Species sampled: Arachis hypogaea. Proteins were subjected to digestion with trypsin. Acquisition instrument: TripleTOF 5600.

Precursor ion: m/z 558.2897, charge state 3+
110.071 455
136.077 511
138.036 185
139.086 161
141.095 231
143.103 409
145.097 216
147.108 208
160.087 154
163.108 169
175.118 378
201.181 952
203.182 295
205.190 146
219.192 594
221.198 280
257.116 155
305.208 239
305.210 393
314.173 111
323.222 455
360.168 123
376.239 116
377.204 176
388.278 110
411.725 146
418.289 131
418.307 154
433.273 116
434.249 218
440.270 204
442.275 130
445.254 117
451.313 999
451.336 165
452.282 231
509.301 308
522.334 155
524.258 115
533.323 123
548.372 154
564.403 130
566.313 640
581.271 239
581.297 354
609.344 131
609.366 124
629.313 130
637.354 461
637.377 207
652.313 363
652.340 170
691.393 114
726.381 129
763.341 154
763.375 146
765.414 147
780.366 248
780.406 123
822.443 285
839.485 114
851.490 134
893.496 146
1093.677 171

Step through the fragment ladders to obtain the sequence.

Charge 3+ and m/z 558.2897 put the neutral mass of the precursor at 1671.847 Da.

Take water plus a proton (19.018) as the start and read the y series from the C-terminus:
y1 175.118: +156.100 = R
y 524.258: +349.140 = a mass that would fit W + Y
y 581.297: +57.039 = G
Last y ion to whole peptide (MH+): 1091.56 = an unread stretch

b ions, from the N-terminus, starting at a proton (1.007):
b1 452.282: +451.275 = F with the terminal +304.21
b2 509.301: +57.019 = G
b3 566.313: +57.012 = G
b4 637.354: +71.041 = A
b5 765.414: +128.060 = Q
b6 822.443: +57.029 = G
b7 893.496: +71.053 = A

Given the precursor mass, the b ion at 893.496 and the y ion at 581.297 break bonds that are 199.07 apart: an unread stretch

Putting the steps together: (+304.21)-FGGAQGA(199.07 Da)G(349.140 Da)R. This is not a full sequence.

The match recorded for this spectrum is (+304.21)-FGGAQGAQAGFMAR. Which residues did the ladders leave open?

199.07 Da is QA, whose residues add up to 199.096.
349.140 Da is FMA, whose residues add up to 349.146.
The peptide's calculated mass is 1671.846 Da.

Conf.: 99%
Ion assignments:
ion	m/z
y1	175.118
y4	524.258
y5	581.297
y6	652.313
y7	780.366
b1	452.282
b2	509.301
b3	566.313
b4	637.354
b5	765.414
b6	822.443
b7	893.496
y3-NH3	360.168
y7-NH3	763.341
a4	609.366
intact tag	305.210